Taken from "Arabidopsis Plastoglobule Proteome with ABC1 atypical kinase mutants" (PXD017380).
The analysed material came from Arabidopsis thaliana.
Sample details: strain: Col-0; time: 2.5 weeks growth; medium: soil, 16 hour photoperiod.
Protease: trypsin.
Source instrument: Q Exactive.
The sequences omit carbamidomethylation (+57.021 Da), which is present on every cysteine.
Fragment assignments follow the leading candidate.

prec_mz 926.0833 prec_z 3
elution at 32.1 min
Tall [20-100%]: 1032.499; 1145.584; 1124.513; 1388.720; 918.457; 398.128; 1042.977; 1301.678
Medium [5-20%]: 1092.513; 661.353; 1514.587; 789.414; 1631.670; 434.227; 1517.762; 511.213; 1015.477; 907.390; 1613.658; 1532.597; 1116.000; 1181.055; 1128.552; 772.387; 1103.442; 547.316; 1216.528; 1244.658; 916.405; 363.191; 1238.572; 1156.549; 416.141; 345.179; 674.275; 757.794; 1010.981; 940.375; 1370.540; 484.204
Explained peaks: y3+ = 363.19, y4+ = 434.23, y5+ = 547.32, y6+ = 661.35, y7+ = 789.41, y8+ = 918.46, y9+ = 1032.50, y10+ = 1145.58, y11+ = 1244.66, y12+ = 1301.68, y13+ = 1388.72, y14+ = 1517.76, y18++ = 1042.98, y19++ = 1124.51, y20++ = 1181.06, y21++ = 1238.57, b4+ = 416.14, b13+ = 1532.60, b14+ = 1631.67, y3-H2O+ = 345.18, y7-NH3+ = 772.39, y9-NH3+ = 1015.48, y10-NH3+ = 1128.55, y18-CH4SO++ = 1010.98, y19-CH4SO++ = 1092.51, y19-NH3++ = 1116.00, b4-H2O+ = 398.13, b5-H2O+ = 511.21, b6-H2O+ = 674.28, b11-H2O+ = 1370.54, b13-H2O+ = 1514.59, b13-H2O++ = 757.79, b14-H2O+ = 1613.66
Rank 1: EGNDLYM[Dioxidation]EM[Oxidation]KESGVINEQNLAESK
Conf.: uncertain, 45%
Runners-up: EGNDLYM[Dioxidation]EM[Oxidation]KESGVINEQNIAESK [uncertain, 45%]
I/L variants: identical fragment masses.